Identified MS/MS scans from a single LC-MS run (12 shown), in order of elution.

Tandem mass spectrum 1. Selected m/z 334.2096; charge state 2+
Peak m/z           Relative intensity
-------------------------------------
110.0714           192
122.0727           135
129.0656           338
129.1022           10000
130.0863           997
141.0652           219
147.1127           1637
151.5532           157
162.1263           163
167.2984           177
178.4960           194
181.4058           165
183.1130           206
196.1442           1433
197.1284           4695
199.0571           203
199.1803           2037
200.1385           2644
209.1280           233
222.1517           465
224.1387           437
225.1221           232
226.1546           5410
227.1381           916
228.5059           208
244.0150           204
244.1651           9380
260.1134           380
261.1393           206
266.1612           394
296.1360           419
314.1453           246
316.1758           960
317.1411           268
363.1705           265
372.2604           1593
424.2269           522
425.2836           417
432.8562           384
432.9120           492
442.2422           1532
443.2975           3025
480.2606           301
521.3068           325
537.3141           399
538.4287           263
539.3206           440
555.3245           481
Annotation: 129.10 = y1-H2O | 130.09 = y1-NH3 | 147.11 = y1 | 197.13 = a2 | 200.14 = int. AK | 222.15 = y4 2+ | 225.12 = b2 | 226.15 = y2-H2O | 227.14 = y2-NH3 | 244.17 = y2 | 372.26 = y3 | 425.28 = y4-H2O | 443.30 = y4 | 521.31 = b5
Interpretation: [Gln->pyro-Glu]-QLAKPK - very likely

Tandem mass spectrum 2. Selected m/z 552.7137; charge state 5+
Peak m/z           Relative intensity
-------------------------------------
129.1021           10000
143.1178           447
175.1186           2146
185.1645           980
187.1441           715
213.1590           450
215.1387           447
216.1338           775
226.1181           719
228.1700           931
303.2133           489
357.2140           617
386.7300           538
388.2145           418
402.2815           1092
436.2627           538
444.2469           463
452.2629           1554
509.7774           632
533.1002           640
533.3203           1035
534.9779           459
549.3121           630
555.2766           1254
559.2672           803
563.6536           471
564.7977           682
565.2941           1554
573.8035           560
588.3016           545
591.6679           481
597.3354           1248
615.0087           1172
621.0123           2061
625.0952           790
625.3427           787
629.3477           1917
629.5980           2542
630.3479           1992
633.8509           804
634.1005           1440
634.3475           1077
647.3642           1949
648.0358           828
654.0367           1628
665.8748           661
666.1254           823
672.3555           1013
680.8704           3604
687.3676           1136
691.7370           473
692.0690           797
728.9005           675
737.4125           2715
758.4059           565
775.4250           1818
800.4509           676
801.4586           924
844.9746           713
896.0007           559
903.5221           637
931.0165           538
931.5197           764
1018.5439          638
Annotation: 175.12 = y1 | 185.16 = int. LV-CO | 187.14 = int. IT-CO | 213.16 = int. LV | 215.14 = int. IT | 216.13 = int. SK | 228.17 = b2 | 303.21 = y2 | 357.21 = b3 | 388.21 = y6 2+ | 402.28 = y3 | 444.25 = b4 | 452.26 = y7 2+ | 509.78 = y8 2+ | 533.32 = y4 | 549.31 = parent-NH3 5+ | 559.27 = b5 | 563.65 = y14 3+ | 564.80 = y9-H2O 2+ | 565.29 = y9-NH3 2+ | 573.80 = y9 2+ | 597.34 = y15 3+ | 621.01 = y16 3+ | 630.35 = y10 2+ | 647.36 = y5 | 654.04 = y17 3+ | 672.36 = y11-NH3 2+ | 680.87 = y11 2+ | 687.37 = b6 | 691.74 = y18 3+ | 692.07 = y18 3+ isotope | 728.90 = y12-NH3 2+ | 737.41 = y12 2+ | 775.43 = y6 | 800.45 = b7 | 801.46 = y13 2+ | 844.97 = y14 2+ | 903.52 = y7 | 931.02 = y16 2+ | 931.52 = y16 2+ isotope | 1018.54 = y8
Interpretation: VKESDKLVATSKITLQDKQNMVKR - near certain

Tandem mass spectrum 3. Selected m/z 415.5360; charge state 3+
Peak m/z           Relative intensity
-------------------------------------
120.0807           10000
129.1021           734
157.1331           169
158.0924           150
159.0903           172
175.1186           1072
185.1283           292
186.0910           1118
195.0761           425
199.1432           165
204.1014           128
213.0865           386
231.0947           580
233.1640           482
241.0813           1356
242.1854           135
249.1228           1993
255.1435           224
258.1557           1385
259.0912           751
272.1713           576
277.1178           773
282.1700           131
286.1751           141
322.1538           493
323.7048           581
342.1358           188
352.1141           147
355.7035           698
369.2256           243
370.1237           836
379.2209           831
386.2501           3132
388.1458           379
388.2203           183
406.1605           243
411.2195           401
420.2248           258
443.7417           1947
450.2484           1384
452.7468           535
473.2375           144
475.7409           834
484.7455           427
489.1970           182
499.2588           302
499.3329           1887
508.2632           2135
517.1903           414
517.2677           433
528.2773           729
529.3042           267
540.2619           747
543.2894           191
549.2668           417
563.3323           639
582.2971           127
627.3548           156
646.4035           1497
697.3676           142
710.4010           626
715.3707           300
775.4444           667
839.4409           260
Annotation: 120.08 = F immonium | 158.09 = y1-NH3 | 175.12 = y1 | 231.09 = int. EE-CO | 241.08 = int. EE-H2O | 242.19 = int. IK | 249.12 = a2 | 258.16 = y2-CH4SO | 259.09 = int. EE | 277.12 = b2 | 282.17 = y4 2+ | 322.15 = y2 | 323.70 = y5-CH4SO 2+ | 355.70 = y5 2+ | 386.25 = y3-CH4SO | 388.15 = b3-H2O | 406.16 = b3 | 411.22 = y6-H2O 2+ | 420.22 = y6 2+ | 450.25 = y3 | 452.75 = y7-CH4SO 2+ | 475.74 = y7-H2O 2+ | 484.75 = y7 2+ | 499.33 = y4-CH4SO | 517.19 = b4-H2O | 517.27 = y8-CH4SO 2+ | 540.26 = y8-H2O 2+ | 549.27 = y8 2+ | 563.33 = y4 | 646.40 = y5-CH4SO | 710.40 = y5 | 775.44 = y6-CH4SO | 839.44 = y6
Interpretation: FEEEFIKM[Oxidation]R - near certain

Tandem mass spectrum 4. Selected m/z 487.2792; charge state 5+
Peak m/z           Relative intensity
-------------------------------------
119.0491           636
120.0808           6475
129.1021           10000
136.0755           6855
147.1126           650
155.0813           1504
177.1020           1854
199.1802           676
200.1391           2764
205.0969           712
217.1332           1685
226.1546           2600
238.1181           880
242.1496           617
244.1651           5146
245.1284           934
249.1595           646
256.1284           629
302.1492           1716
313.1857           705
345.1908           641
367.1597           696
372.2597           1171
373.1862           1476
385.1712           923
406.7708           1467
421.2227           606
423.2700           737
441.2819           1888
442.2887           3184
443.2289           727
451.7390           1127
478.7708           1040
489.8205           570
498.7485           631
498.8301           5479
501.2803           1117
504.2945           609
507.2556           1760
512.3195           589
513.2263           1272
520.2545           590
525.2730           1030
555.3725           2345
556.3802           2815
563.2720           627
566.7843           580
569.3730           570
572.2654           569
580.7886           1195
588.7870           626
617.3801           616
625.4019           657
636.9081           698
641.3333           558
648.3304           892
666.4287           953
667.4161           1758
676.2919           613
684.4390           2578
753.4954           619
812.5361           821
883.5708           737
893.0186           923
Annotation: 120.08 = F immonium | 129.10 = y1-H2O | 136.08 = Y immonium | 147.11 = y1 | 155.08 = int. PG | 177.10 = int. GF-CO | 200.14 = int. AK | 205.10 = int. GF | 217.13 = a2 | 226.15 = y2-H2O | 238.12 = int. PGT-H2O | 242.15 = int. QL | 244.17 = y2 | 245.13 = b2 | 256.13 = int. PGT | 302.15 = b3 | 313.19 = int. QLA | 372.26 = y3 | 373.19 = int. PGFA | 385.17 = int. PGTE | 406.77 = y7 2+ | 441.28 = int. LAKQ | 442.29 = y8 2+ | 443.23 = b9-H2O 2+ | 498.83 = y9 2+ | 501.28 = int. PGFAK | 513.23 = int. PGTEQ | 520.25 = b5 | 555.37 = y10 2+ | 556.38 = y5 | 580.79 = b11 2+ | 636.91 = y11 2+ | 667.42 = y6-NH3 | 676.29 = int. PGTEQY | 684.44 = y6 | 812.54 = y7 | 883.57 = y8 | 893.02 = y16 2+
Interpretation: FPGFAKPGTEQYLLAKQLAKPK - near certain

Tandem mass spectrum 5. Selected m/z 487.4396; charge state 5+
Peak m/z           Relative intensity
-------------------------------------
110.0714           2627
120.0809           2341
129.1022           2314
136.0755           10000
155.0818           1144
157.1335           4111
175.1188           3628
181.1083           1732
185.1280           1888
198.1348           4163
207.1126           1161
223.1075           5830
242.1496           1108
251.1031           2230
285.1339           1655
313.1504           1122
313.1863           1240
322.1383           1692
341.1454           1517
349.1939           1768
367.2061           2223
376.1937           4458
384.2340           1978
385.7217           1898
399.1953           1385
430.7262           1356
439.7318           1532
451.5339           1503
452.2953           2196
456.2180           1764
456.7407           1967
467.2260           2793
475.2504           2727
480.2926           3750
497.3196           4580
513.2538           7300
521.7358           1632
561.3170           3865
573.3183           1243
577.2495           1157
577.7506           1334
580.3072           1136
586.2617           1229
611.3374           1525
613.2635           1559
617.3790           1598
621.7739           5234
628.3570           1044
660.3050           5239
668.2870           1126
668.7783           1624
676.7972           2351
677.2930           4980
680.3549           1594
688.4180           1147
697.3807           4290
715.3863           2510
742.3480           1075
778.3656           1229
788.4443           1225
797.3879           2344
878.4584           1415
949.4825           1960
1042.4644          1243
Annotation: 110.07 = H immonium | 120.08 = F immonium | 136.08 = Y immonium | 157.13 = int. AL-CO | 175.12 = y1 | 185.13 = int. AL | 223.11 = int. SY-CO | 242.15 = int. LQ | 251.10 = int. SY | 285.13 = int. HF | 313.19 = int. ALQ | 322.14 = int. SYA | 367.21 = b3-H2O | 376.19 = y3 | 399.20 = y6 2+ | 456.22 = y7 2+ | 467.23 = b8-NH3 2+ | 480.29 = b4-H2O | 513.25 = y4 | 521.74 = y8 2+ | 577.25 = y9-H2O 2+ | 577.75 = y9-NH3 2+ | 586.26 = y9 2+ | 611.34 = b5-H2O | 613.26 = y10-NH3 2+ | 621.77 = y10 2+ | 676.80 = y11-H2O 2+ | 677.29 = y11-NH3 2+ | 742.35 = y12 2+ | 797.39 = y6 | 1042.46 = y8
Interpretation: [Acetyl]-RVSIMSYALQAEMNHFHSNR - very likely

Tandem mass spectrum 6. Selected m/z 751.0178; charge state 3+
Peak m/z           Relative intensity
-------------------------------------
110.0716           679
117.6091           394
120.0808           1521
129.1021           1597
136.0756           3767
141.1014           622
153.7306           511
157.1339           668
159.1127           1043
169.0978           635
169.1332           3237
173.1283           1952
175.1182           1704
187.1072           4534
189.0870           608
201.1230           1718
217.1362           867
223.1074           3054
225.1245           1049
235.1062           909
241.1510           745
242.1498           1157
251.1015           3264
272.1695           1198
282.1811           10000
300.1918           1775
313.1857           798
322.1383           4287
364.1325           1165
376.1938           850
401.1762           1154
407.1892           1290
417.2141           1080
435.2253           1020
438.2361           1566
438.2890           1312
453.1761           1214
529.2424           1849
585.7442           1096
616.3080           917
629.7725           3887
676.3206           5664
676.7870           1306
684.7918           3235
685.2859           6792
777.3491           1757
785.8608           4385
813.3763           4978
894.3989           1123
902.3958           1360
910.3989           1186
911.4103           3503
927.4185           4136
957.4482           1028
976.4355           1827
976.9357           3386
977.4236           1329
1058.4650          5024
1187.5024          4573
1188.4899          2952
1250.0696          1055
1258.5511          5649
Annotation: 110.07 = H immonium | 120.08 = F immonium | 136.08 = Y immonium | 159.11 = a2 | 169.10 = b2-H2O | 173.13 = int. SI-CO | 175.12 = y1 | 187.11 = b2 | 201.12 = int. SI | 223.11 = int. SY-CO | 235.11 = int. YA | 242.15 = int. LQ | 251.10 = int. SY | 282.18 = b3-H2O | 300.19 = b3 | 313.19 = int. ALQ | 322.14 = int. SYA | 376.19 = y3 | 407.19 = y6 2+ | 435.23 = int. SYAL | 529.24 = y4 | 585.74 = y9-NH3 2+ | 629.77 = y10 2+ | 676.32 = y5 | 684.79 = y11-H2O 2+ | 685.29 = y11-NH3 2+ | 777.35 = y13-NH3 2+ | 785.86 = y13 2+ | 813.38 = y6 | 902.40 = y15-NH3 2+ | 910.40 = y7-NH3 | 927.42 = y7 | 976.44 = y16 2+ | 976.94 = y16 2+ isotope | 1058.47 = y8 | 1187.50 = y9 | 1258.55 = y10
Interpretation: VSIMSYALQAEMNHFH[Oxidation]SNR - near certain

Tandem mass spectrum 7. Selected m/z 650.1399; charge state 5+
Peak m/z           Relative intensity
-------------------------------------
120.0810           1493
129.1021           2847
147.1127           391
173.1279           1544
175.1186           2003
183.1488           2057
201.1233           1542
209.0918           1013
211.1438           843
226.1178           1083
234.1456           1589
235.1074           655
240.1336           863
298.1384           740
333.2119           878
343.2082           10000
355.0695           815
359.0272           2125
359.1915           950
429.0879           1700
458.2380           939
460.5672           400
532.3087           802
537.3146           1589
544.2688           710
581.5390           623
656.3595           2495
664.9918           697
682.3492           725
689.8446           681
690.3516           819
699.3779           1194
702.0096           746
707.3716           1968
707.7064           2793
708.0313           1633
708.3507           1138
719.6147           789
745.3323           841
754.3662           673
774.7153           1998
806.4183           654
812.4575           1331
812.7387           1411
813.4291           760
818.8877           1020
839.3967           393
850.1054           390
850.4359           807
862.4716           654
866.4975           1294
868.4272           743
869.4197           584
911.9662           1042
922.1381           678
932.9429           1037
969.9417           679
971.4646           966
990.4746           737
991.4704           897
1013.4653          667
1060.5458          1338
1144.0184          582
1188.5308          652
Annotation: 120.08 = F immonium | 175.12 = y1 | 226.12 = b2-NH3 | 343.21 = y3 | 458.24 = y4 | 544.27 = y9 2+ | 664.99 = y16 3+ | 682.35 = b6-NH3 | 689.84 = y11 2+ | 690.35 = y11 2+ isotope | 699.38 = b6 | 754.37 = y12 2+ | 774.72 = y19 3+ | 812.46 = b7 | 818.89 = y13 2+ | 850.11 = y21 3+ | 850.44 = y21 3+ isotope | 868.43 = y14 2+ | 932.94 = y15 2+
Interpretation: NKLQSQLLSIEKEVEEYKNFRPDDPAR - near certain

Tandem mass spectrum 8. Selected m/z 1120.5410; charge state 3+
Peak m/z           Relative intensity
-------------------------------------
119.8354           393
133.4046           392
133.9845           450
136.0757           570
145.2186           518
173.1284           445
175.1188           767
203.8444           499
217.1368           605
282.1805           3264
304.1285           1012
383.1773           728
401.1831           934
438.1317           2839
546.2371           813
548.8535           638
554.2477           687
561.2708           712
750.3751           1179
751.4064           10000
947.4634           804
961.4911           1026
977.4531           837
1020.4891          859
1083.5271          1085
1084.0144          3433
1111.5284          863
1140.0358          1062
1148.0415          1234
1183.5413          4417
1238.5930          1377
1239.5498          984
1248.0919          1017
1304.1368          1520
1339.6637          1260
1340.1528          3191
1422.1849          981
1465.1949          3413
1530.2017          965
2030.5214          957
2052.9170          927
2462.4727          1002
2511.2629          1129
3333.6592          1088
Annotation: 136.08 = Y immonium | 175.12 = y1 | 282.18 = b3-H2O | 750.38 = y12 2+ | 751.41 = y6 | 1083.53 = y17 2+ | 1148.04 = y18 2+ | 1183.54 = y19 2+ | 1238.59 = b21-NH3 2+ | 1304.14 = y21 2+ | 1339.66 = y22 2+ | 1530.20 = y25 2+
Interpretation: VSIMSYALQAEMNHFHSNRIYDYNSVIR via the M+1 peak - very likely

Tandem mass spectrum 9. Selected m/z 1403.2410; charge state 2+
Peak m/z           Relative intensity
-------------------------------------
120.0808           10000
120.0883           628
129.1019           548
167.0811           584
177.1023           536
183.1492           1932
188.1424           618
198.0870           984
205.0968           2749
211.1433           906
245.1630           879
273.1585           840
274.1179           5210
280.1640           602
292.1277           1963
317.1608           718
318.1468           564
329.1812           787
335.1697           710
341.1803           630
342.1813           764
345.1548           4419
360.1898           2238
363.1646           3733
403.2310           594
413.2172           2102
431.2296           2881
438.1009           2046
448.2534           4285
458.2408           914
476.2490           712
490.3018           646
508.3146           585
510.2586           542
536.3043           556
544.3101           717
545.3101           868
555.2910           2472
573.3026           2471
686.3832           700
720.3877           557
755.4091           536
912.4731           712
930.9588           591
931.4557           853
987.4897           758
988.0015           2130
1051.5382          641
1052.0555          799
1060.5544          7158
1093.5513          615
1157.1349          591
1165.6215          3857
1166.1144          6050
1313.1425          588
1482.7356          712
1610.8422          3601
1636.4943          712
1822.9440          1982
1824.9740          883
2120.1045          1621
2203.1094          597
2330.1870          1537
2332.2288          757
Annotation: 120.08 = F immonium | 129.10 = y1-H2O | 177.10 = a2 | 183.15 = int. IP-CO | 205.10 = b2 | 211.14 = int. IP | 274.12 = b3-H2O | 292.13 = b3 | 329.18 = int. QVT | 335.17 = a4 | 341.18 = int. PDK | 345.15 = b4-H2O | 363.16 = b4 | 448.25 = a5 | 458.24 = b5-H2O | 476.25 = b5 | 508.31 = int. PIPSL | 536.30 = y4 | 545.31 = a6 | 555.29 = b6-H2O | 573.30 = b6 | 686.38 = b7 | 1051.54 = y18-H2O 2+ | 1052.06 = y18-NH3 2+ | 1060.55 = y18 2+ | 1165.62 = y20 2+ | 1166.11 = y20 2+ isotope | 1482.74 = y12 | 1610.84 = y13 | 1822.94 = y15 | 2120.10 = y18
Interpretation: FGSAIPIPSLPDKQVTGRFEEEFIK - very likely

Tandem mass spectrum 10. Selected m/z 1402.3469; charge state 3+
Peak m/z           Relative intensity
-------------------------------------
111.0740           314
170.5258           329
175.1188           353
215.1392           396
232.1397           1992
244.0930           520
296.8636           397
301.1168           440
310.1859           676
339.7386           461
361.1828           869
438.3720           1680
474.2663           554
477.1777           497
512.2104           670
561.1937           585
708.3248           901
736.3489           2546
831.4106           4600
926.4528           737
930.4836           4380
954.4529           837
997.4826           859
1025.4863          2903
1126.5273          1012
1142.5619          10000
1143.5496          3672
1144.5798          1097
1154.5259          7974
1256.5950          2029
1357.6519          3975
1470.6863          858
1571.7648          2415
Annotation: 175.12 = y1 | 215.14 = int. LT | 232.14 = y2 | 244.09 = int. NE | 301.12 = int. NEG | 310.19 = b3-NH3 | 361.18 = y3 | 474.27 = y4 | 512.21 = int. PGNNE | 736.35 = b6 | 831.41 = y8 | 926.45 = a8 | 930.48 = y9 | 954.45 = b8 | 1025.49 = b9 | 1126.53 = a10 | 1142.56 = y11 | 1154.53 = b10 | 1256.60 = y12 | 1357.65 = y13 | 1571.76 = y15
Interpretation: ARVMYDFAAEPGNNELTVNEGEIITITNPDVGGGWLEGR - very likely

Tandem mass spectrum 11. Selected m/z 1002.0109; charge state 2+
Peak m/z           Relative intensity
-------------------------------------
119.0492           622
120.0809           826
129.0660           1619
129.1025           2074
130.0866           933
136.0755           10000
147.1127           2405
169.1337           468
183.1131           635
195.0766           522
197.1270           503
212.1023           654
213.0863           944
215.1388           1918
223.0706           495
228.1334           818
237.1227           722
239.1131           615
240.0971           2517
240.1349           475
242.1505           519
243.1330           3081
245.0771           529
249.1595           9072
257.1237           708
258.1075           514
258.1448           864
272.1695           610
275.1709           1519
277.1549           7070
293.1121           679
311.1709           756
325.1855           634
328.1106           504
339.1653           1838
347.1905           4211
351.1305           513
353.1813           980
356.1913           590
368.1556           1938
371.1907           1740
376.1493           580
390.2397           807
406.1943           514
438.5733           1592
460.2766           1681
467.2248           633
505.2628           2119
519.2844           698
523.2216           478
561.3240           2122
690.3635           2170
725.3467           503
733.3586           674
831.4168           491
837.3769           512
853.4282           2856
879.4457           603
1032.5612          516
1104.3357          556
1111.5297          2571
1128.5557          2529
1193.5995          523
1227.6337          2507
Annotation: 120.08 = F immonium | 129.10 = y1-H2O | 130.09 = y1-NH3 | 136.08 = Y immonium | 147.11 = y1 | 197.13 = int. TI-H2O | 215.14 = int. TI | 228.13 = int. QV | 240.10 = int. EQ-H2O | 243.13 = int. LE | 249.16 = a2 | 257.12 = int. QQ | 258.11 = int. EQ | 258.14 = y2-H2O | 277.15 = b2 | 293.11 = int. YE | 347.19 = y3 | 353.18 = int. LEQ-H2O | 356.19 = int. QQV | 371.19 = int. LEQ | 390.24 = b3 | 406.19 = int. YLE | 460.28 = y4 | 519.28 = b4 | 561.32 = y5 | 690.36 = y6 | 853.43 = y7 | 1111.53 = y9-NH3 | 1128.56 = y9 | 1227.63 = y10
Interpretation: LYLEQQVQFYETIAEK via the M+1 peak - very likely

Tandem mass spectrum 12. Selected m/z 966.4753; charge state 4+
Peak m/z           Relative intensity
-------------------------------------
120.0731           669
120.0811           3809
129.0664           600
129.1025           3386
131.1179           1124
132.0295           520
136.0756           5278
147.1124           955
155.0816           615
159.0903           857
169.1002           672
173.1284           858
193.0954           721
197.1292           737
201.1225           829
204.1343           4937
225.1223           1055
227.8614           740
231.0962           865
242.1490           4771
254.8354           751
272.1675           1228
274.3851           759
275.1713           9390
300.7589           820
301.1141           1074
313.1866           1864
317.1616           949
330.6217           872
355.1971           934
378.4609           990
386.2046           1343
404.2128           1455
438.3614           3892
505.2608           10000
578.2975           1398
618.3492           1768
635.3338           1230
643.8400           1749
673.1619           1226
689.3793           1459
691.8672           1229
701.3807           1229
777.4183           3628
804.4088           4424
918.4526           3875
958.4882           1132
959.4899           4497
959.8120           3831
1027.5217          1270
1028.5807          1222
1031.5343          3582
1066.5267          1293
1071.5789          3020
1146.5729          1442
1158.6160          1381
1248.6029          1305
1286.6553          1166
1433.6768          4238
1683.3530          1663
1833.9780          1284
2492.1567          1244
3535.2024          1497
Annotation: 120.08 = F immonium | 129.07 = int. AG | 129.10 = y1-H2O | 136.08 = Y immonium | 147.11 = y1 | 173.13 = int. SL-CO | 201.12 = int. SL | 204.13 = y2 | 231.10 = int. ET | 242.15 = int. LQ | 275.17 = y3 | 301.11 = int. NDA | 313.19 = int. ALQ | 386.20 = y4-H2O | 404.21 = y4 | 505.26 = y5 | 618.35 = y6 | 689.38 = y7 | 804.41 = y8 | 918.45 = y9 | 1031.53 = y10 | 1146.57 = y11 | 1433.68 = y14
Interpretation: [Carbamyl]-EYQKIGKALQSLATVFSSSGYQGETDLNDAITEAGK - very likely

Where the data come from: Sample: Homo sapiens. Enzyme: trypsin. Fragment ions were generated by HCD.